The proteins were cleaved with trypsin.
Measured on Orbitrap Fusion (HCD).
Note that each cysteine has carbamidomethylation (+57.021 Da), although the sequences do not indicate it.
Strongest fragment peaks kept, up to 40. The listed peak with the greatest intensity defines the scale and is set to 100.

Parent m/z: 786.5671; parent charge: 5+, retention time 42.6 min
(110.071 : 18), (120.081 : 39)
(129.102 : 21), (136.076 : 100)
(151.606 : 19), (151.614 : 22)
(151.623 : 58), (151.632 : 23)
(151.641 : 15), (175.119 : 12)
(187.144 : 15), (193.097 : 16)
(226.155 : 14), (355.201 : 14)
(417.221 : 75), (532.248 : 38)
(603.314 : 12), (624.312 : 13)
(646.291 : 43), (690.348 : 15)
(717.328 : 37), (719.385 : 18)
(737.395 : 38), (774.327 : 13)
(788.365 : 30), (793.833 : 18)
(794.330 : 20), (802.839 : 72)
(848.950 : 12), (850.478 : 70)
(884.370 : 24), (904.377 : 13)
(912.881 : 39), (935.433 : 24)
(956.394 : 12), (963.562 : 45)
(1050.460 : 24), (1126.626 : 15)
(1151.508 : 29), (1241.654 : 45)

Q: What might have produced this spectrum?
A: TIAHNSLLIYDPKETFSSSGYGGSDHTDFAANDGGQR
Posterior probability: 0.99

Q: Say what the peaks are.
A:
136.076,imm Y
417.221,y4
802.839,y16^2
850.478,b8
1241.654,b11
963.562,b9
646.291,y6
120.081,imm F
912.881,y18^2
737.395,b7
532.248,y5
717.328,y7
788.365,y8
1151.508,y11
884.370,y17^2
1050.460,y10
935.433,y9
794.330,y16-NH3^2
719.385,b7-H2O
110.071,imm H
793.833,y16-H2O^2
690.348,PKETFS internal
1126.626,b10
187.144,a2
226.155,PK internal
624.312,b6
774.327,y15^2
175.119,y1
956.394,y19^2
848.950,b15^2
603.314,PKETF internal